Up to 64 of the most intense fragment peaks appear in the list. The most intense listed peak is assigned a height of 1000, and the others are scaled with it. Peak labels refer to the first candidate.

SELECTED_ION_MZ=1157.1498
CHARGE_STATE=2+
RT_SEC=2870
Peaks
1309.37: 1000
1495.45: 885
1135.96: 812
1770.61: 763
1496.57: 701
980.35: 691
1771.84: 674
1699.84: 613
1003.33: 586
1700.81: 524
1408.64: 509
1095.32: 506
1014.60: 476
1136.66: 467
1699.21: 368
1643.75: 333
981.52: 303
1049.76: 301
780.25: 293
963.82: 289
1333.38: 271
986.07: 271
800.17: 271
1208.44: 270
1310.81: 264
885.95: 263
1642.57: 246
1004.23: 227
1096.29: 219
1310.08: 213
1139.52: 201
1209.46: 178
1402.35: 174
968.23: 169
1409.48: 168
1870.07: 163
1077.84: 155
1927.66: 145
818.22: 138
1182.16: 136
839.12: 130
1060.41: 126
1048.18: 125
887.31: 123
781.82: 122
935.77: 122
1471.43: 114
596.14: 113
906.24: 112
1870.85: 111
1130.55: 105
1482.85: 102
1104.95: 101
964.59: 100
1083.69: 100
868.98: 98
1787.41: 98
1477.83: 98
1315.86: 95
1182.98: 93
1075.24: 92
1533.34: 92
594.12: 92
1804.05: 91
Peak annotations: 780.25 [y7]; 980.35 [y9 +SL]; 1095.32 [y10 +D]; 1208.44 [y11 +I]; 1309.37 [y12 +T]; 1408.64 [y13 +V]; 1495.45 [y14 +S]; 1642.57 [y15 +F]; 1699.84 [y16 +G]; 1770.61 [y17 +A]; 885.95 [y17²⁺]; 963.82 [y19²⁺ +GV]; 1014.60 [y20²⁺ +T]; 1049.76 [y21²⁺ +A]; 818.22 [b9]; 1333.38 [b14]; 596.14 [b7-H2O]; 800.17 [b9-H2O]; 887.31 [b10-H2O]; 1402.35 [b15-H2O]; 981.52 [y9 M+1]; 1096.29 [y10 M+1]; 1209.46 [y11 M+1]; 1409.48 [y13 M+1]; 1496.57 [y14 M+1]; 1700.81 [y16 M+1]
First choice: TLATGVAGFSVTIDSLSAIKYAK
ID confidence: 0.99
Calculated mass: 2312.2628 Da; Mass error: +9.6 ppm; Matched intensity: 58%; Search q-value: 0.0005; Source protein: Formate acetyltransferase (C8U37_10827, A0A2T5IKY9); Organism: Trichococcus patagoniensis; Stretches of unproven order: T1-L2, G5-V6, S15-L16, S17-K23

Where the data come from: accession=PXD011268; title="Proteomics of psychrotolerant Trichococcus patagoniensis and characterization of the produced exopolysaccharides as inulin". The sample was sourced from Trichococcus patagoniensis. Recorded for this sample: strain: DSM 18806T; material: cells; treatment: growth at 30 °C; extract: French press lysate, in-gel tryptic digest; fraction: gel slice a. Peptides were generated by digestion with trypsin. MS instrument: LTQ Orbitrap | fragmentation: CID. Fragment m/z values are accurate only to about 0.5.